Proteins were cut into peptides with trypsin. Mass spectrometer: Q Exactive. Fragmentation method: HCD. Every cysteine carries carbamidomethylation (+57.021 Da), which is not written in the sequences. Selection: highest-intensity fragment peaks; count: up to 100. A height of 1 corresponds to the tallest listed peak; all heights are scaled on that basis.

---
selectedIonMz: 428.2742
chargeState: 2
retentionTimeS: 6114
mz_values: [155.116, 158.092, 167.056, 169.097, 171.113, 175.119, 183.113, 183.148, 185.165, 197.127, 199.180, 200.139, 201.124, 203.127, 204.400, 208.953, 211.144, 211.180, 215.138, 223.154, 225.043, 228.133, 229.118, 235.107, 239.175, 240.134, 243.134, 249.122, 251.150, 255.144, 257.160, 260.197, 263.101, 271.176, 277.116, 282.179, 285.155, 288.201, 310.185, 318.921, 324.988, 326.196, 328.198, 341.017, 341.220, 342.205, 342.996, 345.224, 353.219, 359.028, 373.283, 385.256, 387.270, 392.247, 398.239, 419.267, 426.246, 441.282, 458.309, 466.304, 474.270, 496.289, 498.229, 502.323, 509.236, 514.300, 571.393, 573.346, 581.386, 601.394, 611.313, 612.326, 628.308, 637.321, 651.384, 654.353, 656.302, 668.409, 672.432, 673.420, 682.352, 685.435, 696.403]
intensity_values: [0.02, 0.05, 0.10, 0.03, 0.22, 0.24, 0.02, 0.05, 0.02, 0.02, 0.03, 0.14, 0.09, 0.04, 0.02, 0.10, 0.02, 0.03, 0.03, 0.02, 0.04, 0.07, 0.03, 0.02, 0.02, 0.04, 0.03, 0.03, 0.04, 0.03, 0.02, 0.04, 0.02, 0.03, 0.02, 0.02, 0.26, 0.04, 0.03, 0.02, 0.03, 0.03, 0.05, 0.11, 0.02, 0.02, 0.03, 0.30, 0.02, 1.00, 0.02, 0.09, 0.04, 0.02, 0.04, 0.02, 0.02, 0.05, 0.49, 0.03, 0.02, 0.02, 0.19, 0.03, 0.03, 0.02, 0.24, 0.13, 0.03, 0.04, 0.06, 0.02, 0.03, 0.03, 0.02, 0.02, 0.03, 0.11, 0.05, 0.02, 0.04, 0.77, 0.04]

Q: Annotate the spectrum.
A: 175.12 [y1] | 288.20 [y2] | 345.22 [y3] | 458.31 [y4] | 571.39 [y5] | 685.44 [y6] | 171.11 [b2] | 285.16 [b3] | 398.24 [b4] | 158.09 [y1-NH3] | 271.18 [y2-NH3] | 328.20 [y3-NH3] | 441.28 [y4-NH3] | 668.41 [y6-NH3] | 257.16 [a3] | 419.27 [parent-H2O 2+] | 200.14 [int IN-CO] | 228.13 [int IN] | 341.22 [int INI]

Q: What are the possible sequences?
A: GINIIGLR (confident)

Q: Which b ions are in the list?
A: b2, b3 and b4.

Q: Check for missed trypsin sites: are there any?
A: No.

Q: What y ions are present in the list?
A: y1, y2, y3, y4, y5 and y6.

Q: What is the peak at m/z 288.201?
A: The peak at m/z 288.201 is y2: the last 2 residues (LR), charge 1+.